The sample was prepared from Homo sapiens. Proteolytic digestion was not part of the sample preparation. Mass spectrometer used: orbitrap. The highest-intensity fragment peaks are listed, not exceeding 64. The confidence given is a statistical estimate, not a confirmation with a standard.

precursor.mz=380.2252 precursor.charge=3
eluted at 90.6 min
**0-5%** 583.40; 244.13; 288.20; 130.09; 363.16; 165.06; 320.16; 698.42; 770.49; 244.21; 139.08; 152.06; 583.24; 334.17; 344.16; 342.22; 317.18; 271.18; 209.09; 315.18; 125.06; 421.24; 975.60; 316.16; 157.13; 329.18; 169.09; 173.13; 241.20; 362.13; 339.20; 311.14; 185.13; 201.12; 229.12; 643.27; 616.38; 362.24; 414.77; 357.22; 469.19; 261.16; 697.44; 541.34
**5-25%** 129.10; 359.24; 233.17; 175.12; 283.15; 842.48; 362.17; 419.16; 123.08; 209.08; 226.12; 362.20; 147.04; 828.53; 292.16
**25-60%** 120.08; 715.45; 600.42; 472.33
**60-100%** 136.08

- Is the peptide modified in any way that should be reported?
  No, none to report.

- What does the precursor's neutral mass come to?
  Neutral mass = 3 × (m/z − 1.00728) = 1137.654 Da.

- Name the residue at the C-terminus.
  That is arginine (R).

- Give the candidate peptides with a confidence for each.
  YFIDKLALR
Match confidence: 0.99
Other contenders: none close

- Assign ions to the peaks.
  175.12 [y1+], 288.20 [y2+], 359.24 [y3+], 472.33 [y4+], 600.42 [y5+], 715.45 [y6+], 828.53 [y7+], 414.77 [y7++], 975.60 [y8+], 311.14 [b2+], 271.18 [y2-NH3+], 342.22 [y3-NH3+], 583.40 [y5-NH3+], 697.44 [y6-H2O+], 698.42 [y6-NH3+], 283.15 [a2+], 157.13 [int LA-CO], 185.13 [int LA], 201.12 [int ID-CO], 229.12 [int ID], 233.17 [int FI-CO], 244.13 [int DK], 261.16 [int FI], 357.22 [int IDK], 120.08 [Imm-F], 136.08 [Imm-Y]

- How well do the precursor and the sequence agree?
  From the calculated m/z, 380.2255, an error of -0.8 ppm follows.

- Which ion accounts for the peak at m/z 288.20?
  The peak at m/z 288.20 is the ion y2+, which here means the last 2 residues (LR), charge 1+.

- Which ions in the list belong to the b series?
  b2.